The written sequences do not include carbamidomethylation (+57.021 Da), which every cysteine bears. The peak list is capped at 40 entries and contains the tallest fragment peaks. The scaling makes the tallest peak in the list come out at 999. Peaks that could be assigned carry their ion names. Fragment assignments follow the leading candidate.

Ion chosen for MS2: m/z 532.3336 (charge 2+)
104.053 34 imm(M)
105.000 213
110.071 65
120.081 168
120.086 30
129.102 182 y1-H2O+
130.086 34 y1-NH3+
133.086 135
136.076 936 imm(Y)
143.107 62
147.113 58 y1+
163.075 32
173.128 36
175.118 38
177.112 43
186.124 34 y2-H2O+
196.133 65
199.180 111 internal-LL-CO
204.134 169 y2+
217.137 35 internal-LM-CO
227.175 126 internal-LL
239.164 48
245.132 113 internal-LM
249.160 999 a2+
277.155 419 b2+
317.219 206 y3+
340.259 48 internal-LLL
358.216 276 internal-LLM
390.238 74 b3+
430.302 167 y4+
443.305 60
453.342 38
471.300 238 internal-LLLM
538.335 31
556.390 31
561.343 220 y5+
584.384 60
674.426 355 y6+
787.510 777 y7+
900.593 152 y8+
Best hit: YLLLMLLGK
Assignment confidence: 99%
Competing matches: n/a
Modified residues: none | Molecular formula: C52H90N10O11S | Explained intensity: 83% | Bond coverage: 8 of 8 | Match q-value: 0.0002 | Measured neutral mass: 1062.653 Da | Residues the ladder does not order: none

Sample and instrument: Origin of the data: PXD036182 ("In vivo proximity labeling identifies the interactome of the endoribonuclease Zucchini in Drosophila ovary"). Organism: Drosophila melanogaster. Experimental condition: material: ovary; genotype: transgenic Zucchini-TurboID; treatment: bait: Zucchini-TurboID; extract: streptavidin-enriched biotinylated peptides. For digestion, trypsin was used. Measured on Orbitrap Eclipse (HCD).